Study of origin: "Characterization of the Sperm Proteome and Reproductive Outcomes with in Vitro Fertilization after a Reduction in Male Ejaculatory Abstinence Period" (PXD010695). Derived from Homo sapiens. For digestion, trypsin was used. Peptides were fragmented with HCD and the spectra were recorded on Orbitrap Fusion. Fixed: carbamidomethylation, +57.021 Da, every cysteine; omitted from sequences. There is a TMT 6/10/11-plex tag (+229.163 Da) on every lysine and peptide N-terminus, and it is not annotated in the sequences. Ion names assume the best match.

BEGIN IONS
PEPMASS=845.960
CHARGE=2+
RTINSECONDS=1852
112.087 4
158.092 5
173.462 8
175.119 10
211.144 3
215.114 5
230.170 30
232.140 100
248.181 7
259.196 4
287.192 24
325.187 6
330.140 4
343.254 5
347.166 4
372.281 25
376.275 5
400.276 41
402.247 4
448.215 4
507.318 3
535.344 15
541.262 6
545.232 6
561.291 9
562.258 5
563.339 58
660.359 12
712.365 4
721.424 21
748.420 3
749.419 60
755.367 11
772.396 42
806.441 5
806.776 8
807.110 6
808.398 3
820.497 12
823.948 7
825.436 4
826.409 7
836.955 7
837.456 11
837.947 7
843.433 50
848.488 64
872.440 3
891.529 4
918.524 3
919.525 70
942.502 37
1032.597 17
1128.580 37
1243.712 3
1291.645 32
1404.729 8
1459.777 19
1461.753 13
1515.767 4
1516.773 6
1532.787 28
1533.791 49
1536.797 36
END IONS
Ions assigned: 175.119 is y1 | 232.140 is y2 | 347.166 is y3 | 448.215 is y4 | 562.258 is y5 | 772.396 is y7 | 843.433 is y8 | 942.502 is y9 | 1128.580 is y10 | 1291.645 is y11 | 1404.729 is y12 | 287.192 is b1 | 400.276 is b2 | 563.339 is b3 | 749.419 is b4 | 848.488 is b5 | 919.525 is b6 | 1243.712 is b9 | 1459.777 is b11 | 158.092 is y1-NH3 | 215.114 is y2-NH3 | 330.140 is y3-NH3 | 545.232 is y5-NH3 | 755.367 is y7-NH3 | 826.409 is y8-NH3 | 259.196 is a1 | 372.281 is a2 | 535.344 is a3 | 721.424 is a4 | 820.497 is a5 | 891.529 is a6 | 836.955 is prec-H2O(2+) | 211.144 is PL internal | 325.187 is PLN internal | 541.262 is PLNTD internal | 112.087 is imm. R-NH3 | 230.170 is intact tag | 837.456 is prec-H2O(2+) 13C
Sequence: GLYWVAPLNTDGR (confident, 99%)
Formula: C75[13C]4H120N19[15N]O21
Intensity explained: 77%
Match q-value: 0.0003
Taxon: Homo sapiens
Order not fixed by the main ion series: P7-L8
Further peaks fit a co-eluting peptide: EMAVPDSLLMK, 2+, precursor 846.48. Ions: 376.275 is y1 | 507.318 is y2 | 561.291 is b3 | 660.359 is b4 | 872.440 is b6 | 1032.597 is y7